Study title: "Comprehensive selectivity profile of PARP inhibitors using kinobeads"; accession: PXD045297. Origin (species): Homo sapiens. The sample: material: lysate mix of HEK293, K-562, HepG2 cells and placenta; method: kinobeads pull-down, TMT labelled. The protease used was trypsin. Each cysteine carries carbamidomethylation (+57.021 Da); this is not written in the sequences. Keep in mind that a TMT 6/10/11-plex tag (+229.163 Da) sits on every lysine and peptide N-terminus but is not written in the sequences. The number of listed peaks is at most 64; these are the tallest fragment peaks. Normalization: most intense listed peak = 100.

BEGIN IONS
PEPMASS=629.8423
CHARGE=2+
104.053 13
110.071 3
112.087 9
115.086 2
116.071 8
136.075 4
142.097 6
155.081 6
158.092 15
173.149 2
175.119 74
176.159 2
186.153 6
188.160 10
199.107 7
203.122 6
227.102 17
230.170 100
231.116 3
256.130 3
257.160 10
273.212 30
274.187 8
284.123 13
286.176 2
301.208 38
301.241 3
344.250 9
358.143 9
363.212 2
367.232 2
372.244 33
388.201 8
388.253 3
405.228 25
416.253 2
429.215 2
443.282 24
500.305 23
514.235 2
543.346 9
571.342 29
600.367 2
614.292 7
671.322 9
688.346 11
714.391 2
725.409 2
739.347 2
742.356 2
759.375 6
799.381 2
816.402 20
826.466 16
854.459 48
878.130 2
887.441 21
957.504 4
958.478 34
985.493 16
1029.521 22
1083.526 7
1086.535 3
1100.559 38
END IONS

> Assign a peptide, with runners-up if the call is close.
{"AAAGAGPEMVR": "99%"}

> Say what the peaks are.
immonium M at 104.053, immonium R-NH3 at 112.087, internal GP at 155.081, y1-NH3 at 158.092, y1 at 175.119, internal PE-CO at 199.107, internal MV-CO at 203.122, internal PE at 227.102, cleaved tag at 230.170, internal MV at 231.116, y2-NH3 at 257.160, a1 at 273.212, y2 at 274.187, internal GPE at 284.123, b1 at 301.208, a2 at 344.250, internal PEM at 358.143, b2 at 372.244, y3-NH3 at 388.201, y3 at 405.228, b3 at 443.282, b4 at 500.305, a5 at 543.346, b5 at 571.342, y5-NH3 at 614.292, y6-NH3 at 671.322, y6 at 688.346, b7 at 725.409, y7-NH3 at 742.356, y7 at 759.375, y8-NH3 at 799.381, y8 at 816.402, a8 at 826.466, b8 at 854.459, y9 at 887.441, a9 at 957.504, y10 at 958.478, b9 at 985.493

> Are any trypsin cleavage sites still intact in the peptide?
Zero missed sites.